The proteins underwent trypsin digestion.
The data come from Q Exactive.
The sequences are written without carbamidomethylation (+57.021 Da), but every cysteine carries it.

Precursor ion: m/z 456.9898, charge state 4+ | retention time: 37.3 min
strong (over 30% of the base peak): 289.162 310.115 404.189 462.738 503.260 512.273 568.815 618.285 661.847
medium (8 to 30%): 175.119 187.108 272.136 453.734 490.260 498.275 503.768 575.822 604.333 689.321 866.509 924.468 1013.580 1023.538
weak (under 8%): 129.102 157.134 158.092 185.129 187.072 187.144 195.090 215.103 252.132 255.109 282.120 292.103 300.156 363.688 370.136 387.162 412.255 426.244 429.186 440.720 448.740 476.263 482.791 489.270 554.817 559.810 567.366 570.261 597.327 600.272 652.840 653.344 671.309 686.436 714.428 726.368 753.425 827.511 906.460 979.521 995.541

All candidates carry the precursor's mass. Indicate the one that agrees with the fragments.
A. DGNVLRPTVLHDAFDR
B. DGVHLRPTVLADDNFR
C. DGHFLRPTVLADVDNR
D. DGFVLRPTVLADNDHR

The answer is C, DGHFLRPTVLADVDNR. Matched b and y ions by option: 1 for A, 1 for B, 17 for C and 2 for D.

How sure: 99%
Fragment matches: 157.134 int. LA-CO; 158.092 y1-NH3+; 175.119 y1+; 185.129 int. LA; 187.072 int. AD; 187.108 int. DV-CO; 195.090 int. GH; 215.103 int. DV; 252.132 y4++; 272.136 y2-NH3+; 282.120 a3+; 289.162 y2+; 292.103 b3-H2O+; 300.156 int. LAD; 310.115 b3+; 363.688 b6++; 387.162 y3-NH3+; 404.189 y3+; 453.734 b8-H2O++; 462.738 b8++; 503.260 y4+; 512.273 b9++; 559.810 b10-H2O++; 568.815 b10++; 597.327 int. PTVLAD; 600.272 y5-H2O+; 604.333 b11++; 618.285 y5+; 652.840 b12-H2O++; 653.344 b12-H2O++ isotope; 661.847 b12++; 671.309 y6-H2O+; 689.321 y6+; 726.368 b6+; 906.460 b8-H2O+; 924.468 b8+; 995.541 a9+; 1023.538 b9+